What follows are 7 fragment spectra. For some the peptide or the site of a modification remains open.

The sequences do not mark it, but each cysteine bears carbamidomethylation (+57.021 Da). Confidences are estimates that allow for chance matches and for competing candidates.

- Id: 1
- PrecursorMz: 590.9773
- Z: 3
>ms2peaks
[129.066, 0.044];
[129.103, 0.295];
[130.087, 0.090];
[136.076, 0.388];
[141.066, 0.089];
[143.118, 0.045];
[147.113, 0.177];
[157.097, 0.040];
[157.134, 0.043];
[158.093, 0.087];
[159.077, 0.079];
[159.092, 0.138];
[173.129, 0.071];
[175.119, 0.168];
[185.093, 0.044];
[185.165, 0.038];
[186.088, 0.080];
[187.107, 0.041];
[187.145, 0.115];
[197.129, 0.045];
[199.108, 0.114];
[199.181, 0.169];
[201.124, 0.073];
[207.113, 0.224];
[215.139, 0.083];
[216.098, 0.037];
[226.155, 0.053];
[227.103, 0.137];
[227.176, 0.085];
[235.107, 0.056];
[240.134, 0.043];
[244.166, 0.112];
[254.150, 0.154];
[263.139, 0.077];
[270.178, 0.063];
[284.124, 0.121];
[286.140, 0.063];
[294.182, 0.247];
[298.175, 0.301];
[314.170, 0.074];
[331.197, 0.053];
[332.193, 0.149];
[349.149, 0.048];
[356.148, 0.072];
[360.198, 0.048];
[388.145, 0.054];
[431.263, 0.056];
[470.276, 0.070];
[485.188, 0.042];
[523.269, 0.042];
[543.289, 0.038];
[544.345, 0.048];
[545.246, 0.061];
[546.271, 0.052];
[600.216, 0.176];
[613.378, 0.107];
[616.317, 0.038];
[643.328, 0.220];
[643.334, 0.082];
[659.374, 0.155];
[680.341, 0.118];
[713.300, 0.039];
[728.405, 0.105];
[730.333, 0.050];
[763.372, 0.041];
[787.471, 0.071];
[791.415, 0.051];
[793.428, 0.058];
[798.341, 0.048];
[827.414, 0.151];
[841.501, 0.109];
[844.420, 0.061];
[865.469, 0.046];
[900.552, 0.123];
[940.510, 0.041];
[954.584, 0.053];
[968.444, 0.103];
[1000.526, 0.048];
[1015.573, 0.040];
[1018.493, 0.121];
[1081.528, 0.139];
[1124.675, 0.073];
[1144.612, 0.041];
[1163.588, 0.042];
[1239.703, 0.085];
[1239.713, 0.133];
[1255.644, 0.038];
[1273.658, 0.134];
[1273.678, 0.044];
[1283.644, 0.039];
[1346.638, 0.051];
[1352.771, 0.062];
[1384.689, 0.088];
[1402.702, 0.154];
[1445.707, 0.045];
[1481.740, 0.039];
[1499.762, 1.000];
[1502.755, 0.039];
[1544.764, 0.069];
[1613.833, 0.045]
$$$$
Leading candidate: GTLPEEEDIKDIVGQK
Confidence in the match: secure, 99%
Elemental formula: C76H127N19O29
Termini: one end was not made by the enzyme
Peak assignments: 147.113 = y1, 332.193 = y3, 431.263 = y4, 544.345 = y5, 659.374 = y6, 787.471 = y7, 900.552 = y8, 1015.573 = y9, 1144.612 = y10, 1273.658 = y11, 1402.702 = y12, 1499.762 = y13, 159.077 = b2, 129.103 = y1-18, 130.087 = y1-17, 1255.644 = y11-18, 1384.689 = y12-18, 1481.740 = y13-18, 141.066 = b2-18, 254.150 = b3-18, 244.166 = a3, 356.148 = internal-PEE, 485.188 = internal-PEEE, 600.216 = internal-PEEED, 713.300 = internal-PEEEDI

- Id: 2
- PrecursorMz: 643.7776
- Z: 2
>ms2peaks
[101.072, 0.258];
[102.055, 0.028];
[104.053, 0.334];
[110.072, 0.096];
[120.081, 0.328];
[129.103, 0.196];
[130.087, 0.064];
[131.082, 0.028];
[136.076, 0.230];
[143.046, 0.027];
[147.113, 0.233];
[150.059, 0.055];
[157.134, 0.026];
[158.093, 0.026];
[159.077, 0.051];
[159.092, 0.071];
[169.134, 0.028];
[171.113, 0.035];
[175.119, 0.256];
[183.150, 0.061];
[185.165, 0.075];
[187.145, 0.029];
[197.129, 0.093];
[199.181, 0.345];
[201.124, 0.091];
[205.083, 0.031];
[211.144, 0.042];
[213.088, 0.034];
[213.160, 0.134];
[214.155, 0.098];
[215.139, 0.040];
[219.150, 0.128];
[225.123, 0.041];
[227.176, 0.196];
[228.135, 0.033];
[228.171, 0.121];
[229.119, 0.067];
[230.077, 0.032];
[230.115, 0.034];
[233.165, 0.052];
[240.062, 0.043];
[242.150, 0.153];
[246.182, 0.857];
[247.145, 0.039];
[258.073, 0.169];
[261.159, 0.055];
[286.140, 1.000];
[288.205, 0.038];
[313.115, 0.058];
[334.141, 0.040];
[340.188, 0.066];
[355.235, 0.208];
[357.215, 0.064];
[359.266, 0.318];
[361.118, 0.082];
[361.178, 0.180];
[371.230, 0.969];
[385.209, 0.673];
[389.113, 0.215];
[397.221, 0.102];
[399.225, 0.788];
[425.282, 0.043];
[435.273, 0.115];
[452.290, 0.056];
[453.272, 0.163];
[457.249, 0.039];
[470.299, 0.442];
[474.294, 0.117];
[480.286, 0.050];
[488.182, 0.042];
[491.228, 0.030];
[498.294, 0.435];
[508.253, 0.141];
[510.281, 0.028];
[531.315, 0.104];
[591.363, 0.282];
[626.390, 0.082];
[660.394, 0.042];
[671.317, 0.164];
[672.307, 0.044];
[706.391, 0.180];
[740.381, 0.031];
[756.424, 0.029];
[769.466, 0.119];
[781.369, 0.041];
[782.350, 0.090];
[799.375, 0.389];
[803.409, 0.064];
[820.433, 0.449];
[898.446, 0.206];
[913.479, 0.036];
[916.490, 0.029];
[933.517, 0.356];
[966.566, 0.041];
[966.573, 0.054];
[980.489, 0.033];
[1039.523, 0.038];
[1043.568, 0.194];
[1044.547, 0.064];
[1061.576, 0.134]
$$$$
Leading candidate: (+27.99)-NDMVQYFGER
Confidence in the match: probable, 85%
Next best: something unlisted (outside chance, 15%)
Elemental formula: C55H79N15O19S
Peak assignments: 175.119 = y1, 508.253 = y4, 671.317 = y5, 799.375 = y6, 898.446 = y7, 143.046 = b1, 258.073 = b2, 389.113 = b3, 488.182 = b4, 158.093 = y1-17, 491.228 = y4-17, 781.369 = y6-18, 782.350 = y6-17, 240.062 = b2-18, 230.077 = a2, 361.118 = a3, 101.072 = imm Q, 102.055 = imm E, 104.053 = imm M, 120.081 = imm F, 136.076 = imm Y

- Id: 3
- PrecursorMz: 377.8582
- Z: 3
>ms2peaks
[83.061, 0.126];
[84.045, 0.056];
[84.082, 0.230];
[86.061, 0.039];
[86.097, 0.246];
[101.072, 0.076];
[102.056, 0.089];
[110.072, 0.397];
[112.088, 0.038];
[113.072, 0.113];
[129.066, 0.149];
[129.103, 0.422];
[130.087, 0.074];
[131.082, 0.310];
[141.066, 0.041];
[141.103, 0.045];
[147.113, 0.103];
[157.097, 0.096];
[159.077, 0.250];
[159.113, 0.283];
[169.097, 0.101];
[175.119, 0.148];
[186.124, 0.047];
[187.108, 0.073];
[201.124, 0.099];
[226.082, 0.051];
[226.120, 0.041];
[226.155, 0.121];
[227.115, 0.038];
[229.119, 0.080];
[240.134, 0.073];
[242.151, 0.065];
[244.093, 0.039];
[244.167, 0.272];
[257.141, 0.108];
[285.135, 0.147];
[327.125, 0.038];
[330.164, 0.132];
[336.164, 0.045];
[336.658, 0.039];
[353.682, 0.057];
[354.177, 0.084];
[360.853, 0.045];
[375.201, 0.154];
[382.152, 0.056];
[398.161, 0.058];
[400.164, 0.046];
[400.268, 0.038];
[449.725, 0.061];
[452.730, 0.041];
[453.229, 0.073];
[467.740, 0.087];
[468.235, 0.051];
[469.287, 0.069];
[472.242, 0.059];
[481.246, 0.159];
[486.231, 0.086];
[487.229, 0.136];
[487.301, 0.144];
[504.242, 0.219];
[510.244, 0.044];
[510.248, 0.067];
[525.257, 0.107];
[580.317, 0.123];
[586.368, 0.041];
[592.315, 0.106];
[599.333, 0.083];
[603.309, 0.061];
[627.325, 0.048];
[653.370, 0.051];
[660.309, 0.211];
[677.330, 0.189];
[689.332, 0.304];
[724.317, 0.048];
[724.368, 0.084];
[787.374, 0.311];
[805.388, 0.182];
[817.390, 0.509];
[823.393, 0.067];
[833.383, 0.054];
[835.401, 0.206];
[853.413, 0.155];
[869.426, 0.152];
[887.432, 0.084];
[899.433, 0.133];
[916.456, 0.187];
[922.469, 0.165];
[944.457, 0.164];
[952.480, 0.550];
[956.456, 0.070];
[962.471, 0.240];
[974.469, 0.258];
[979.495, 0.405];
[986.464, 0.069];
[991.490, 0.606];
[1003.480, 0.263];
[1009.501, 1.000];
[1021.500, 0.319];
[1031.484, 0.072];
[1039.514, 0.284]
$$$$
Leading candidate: HFDKVEAER with an M+1 precursor
Confidence in the match: probable, 85%
Next best: something unlisted (outside chance, 15%)
Elemental formula: C49H75N15O16
Peak assignments: 175.119 = y1, 375.201 = y3, 504.242 = y4, 603.309 = y5, 285.135 = b2, 400.164 = b3, 627.325 = b5, 956.456 = b8, 486.231 = y4-18, 382.152 = b3-18, 510.244 = b4-18, 257.141 = a2, 599.333 = a5, 84.045 = imm E-18, 84.082 = imm K-17, 102.056 = imm E, 110.072 = imm H, 112.088 = imm R-17

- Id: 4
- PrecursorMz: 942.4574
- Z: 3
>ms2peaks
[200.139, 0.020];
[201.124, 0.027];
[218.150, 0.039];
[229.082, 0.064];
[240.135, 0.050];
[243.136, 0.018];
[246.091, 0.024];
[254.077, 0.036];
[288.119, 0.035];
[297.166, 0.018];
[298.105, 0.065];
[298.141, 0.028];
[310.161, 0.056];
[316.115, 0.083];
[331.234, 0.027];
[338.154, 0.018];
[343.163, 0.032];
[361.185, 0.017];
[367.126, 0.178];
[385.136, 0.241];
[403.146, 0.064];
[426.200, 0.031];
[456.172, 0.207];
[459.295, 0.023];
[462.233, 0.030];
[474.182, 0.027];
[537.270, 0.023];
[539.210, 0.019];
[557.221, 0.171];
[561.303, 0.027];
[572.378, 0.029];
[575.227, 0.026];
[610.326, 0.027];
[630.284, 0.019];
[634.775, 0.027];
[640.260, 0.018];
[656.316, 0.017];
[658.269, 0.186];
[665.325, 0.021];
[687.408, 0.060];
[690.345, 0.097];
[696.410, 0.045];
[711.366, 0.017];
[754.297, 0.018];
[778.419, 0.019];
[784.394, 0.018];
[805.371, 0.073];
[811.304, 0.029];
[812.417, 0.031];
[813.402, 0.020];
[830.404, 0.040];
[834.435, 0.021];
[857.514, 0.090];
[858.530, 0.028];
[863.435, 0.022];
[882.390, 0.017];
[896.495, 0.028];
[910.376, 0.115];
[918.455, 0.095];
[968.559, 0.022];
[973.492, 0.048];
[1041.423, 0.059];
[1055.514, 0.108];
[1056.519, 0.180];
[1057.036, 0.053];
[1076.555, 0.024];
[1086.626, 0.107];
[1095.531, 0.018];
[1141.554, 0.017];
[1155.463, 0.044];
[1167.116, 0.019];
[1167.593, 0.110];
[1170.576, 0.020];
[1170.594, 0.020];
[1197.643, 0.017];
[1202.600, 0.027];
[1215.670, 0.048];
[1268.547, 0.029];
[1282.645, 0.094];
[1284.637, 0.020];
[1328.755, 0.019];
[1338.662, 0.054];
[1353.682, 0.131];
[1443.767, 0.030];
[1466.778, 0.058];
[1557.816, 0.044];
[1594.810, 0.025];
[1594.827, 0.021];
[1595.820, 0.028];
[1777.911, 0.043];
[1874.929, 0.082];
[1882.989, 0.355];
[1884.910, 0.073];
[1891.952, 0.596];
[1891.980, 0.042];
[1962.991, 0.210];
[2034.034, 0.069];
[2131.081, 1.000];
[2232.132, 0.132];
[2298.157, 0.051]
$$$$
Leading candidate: RASSS(+79.97)ANGVMNINDLETQGIDLQIAK
Confidence in the match: outside chance, 30%
Next best: RAS(+79.97)SSANGVMNINDLETQGIDLQIAK (outside chance, 30%); RASS(+79.97)SANGVMNINDLETQGIDLQIAK (outside chance, 25%); something unlisted (outside chance, 15%)
Peak assignments for the leading candidate: 218.150 = y2, 331.234 = y3, 459.295 = y4, 572.378 = y5, 687.408 = y6, 857.514 = y8, 1086.626 = y10, 1215.670 = y11, 1328.755 = y12, 1443.767 = y13, 1557.816 = y14, 754.297 = b7, 811.304 = b8, 910.376 = b9, 1041.423 = b10, 1155.463 = b11, 1268.547 = b12, 634.775 = b12^2, 200.139 = y2-18, 201.124 = y2-17, 968.559 = y9-17, 1197.643 = y11-18, 297.166 = b3-18, 656.316 = b7-98, 1170.576 = b12-98, 882.390 = a9

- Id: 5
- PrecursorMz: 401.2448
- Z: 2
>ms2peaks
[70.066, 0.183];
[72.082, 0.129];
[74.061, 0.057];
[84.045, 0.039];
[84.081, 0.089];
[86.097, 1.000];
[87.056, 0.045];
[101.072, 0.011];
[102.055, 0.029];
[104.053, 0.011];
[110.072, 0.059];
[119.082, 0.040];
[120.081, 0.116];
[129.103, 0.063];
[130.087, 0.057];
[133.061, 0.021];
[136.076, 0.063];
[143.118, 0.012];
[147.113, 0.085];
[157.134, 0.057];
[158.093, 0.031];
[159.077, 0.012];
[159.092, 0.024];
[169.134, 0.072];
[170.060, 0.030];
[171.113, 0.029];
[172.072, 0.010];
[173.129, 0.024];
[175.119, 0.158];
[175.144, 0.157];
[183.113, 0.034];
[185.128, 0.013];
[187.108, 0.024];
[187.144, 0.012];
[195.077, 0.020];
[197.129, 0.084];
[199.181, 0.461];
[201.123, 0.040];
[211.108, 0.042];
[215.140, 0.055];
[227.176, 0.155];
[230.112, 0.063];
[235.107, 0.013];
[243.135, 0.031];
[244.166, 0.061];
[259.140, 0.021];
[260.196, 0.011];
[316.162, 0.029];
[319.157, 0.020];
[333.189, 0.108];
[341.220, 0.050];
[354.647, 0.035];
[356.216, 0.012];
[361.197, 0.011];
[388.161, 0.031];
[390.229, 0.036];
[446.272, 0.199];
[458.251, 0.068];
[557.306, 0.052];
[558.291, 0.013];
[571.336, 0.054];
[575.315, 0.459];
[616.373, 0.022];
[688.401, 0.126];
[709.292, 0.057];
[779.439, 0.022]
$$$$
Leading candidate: LLELGTR
Confidence in the match: favoured, 80%
Next best: something unlisted (outside chance, 20%)
Peak assignments: 175.119 = y1, 333.189 = y3, 446.272 = y4, 575.315 = y5, 688.401 = y6, 227.176 = b2, 356.216 = b3, 158.093 = y1-17, 259.140 = y2-17, 316.162 = y3-17, 557.306 = y5-18, 558.291 = y5-17, 199.181 = a2, 143.118 = internal-LG-28, 159.077 = internal-GT, 171.113 = internal-LG, 215.140 = internal-LE-28, 243.135 = internal-LE, 74.061 = imm T, 84.045 = imm E-18, 86.097 = imm L/I, 102.055 = imm E

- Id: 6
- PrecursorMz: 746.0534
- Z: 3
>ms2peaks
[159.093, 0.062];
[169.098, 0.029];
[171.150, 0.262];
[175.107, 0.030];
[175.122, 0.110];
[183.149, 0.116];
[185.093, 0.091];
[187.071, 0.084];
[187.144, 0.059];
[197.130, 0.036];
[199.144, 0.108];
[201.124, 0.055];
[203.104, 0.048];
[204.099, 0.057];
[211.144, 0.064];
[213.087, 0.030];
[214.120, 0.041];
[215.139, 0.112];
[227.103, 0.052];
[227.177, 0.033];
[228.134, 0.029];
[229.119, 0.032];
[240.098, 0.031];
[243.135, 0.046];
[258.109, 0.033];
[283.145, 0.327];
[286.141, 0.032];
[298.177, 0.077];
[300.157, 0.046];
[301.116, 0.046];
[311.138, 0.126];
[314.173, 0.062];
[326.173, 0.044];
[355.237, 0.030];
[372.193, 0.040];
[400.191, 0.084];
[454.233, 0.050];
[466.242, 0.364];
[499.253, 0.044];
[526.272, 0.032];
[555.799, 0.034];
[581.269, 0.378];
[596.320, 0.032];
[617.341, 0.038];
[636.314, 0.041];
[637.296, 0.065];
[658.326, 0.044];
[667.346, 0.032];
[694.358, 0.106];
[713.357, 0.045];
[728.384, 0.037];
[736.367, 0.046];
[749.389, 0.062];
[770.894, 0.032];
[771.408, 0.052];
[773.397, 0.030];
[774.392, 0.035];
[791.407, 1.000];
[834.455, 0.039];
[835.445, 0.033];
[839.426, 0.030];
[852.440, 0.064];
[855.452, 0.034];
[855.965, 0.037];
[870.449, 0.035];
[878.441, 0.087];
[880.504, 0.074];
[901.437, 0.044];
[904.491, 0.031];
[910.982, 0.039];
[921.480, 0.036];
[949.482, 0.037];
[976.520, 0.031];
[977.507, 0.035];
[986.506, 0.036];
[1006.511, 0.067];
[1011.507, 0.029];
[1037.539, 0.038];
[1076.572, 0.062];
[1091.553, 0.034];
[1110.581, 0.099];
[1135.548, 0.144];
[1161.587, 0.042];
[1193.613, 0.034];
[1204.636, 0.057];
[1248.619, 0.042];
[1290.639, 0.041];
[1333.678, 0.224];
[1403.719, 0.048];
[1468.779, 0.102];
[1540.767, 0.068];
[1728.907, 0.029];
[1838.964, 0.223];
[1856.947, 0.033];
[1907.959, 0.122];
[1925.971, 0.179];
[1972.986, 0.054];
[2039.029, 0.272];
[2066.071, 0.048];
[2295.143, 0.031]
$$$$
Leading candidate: VVDANVVHLEQEIPLNGSFR
Confidence in the match: favoured, 65%
Next best: something unlisted (outside chance, 35%)
Peak assignments: 175.122 = y1, 466.242 = y4, 199.144 = b2, 314.173 = b3, 499.253 = b5, 834.455 = b8, 1076.572 = b10, 1204.636 = b11, 1333.678 = b12, 667.346 = b12^2, 773.397 = y7-17, 949.482 = b18-17^2, 171.150 = a2

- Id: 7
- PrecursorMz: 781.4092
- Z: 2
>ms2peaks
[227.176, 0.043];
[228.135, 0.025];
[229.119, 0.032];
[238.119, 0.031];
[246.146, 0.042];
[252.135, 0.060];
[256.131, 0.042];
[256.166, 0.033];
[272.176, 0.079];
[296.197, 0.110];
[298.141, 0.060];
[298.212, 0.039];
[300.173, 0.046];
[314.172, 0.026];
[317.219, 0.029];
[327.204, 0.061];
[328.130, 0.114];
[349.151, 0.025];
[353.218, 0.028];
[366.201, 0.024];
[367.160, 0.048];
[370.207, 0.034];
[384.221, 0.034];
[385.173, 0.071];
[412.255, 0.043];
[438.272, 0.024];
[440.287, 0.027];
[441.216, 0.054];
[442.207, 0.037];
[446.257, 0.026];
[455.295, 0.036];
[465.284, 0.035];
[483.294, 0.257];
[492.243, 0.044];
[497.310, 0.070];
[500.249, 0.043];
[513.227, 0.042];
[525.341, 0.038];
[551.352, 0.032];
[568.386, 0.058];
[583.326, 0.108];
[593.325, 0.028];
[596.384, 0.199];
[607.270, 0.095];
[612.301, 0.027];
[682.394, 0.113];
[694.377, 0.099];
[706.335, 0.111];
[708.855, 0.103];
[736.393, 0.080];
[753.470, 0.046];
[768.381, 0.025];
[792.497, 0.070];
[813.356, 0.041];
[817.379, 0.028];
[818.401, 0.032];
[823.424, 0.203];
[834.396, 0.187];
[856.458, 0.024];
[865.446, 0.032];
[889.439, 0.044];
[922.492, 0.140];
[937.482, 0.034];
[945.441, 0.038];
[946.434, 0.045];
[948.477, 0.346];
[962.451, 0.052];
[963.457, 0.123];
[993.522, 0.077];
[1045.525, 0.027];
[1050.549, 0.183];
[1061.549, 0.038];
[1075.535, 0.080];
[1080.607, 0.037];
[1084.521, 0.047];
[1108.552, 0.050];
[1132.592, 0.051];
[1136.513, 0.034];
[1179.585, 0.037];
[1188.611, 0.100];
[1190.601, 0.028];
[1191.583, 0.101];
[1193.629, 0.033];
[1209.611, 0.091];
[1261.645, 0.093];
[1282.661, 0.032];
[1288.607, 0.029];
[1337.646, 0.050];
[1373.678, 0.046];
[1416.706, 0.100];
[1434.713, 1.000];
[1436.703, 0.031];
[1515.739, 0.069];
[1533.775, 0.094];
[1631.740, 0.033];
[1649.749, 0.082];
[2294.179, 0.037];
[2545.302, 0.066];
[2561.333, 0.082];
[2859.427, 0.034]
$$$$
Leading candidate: WLEALPDGIDYLR with an M+1 precursor
Confidence in the match: favoured, 70%
Next best: something unlisted (outside chance, 30%)
Peak assignments: 736.393 = y6, 948.477 = y8, 1061.549 = y9, 1132.592 = y10, 1261.645 = y11, 300.173 = b2, 500.249 = b4, 834.396 = y7-17, 272.176 = a2

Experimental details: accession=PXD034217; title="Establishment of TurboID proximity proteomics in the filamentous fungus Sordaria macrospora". Sample source (organism): Sordaria macrospora. Enzyme used for proteolysis: trypsin. Instrument = Q Exactive HF. These are deconvoluted peaks, so an ion of higher charge, the precursor included, can appear at its 1+ m/z.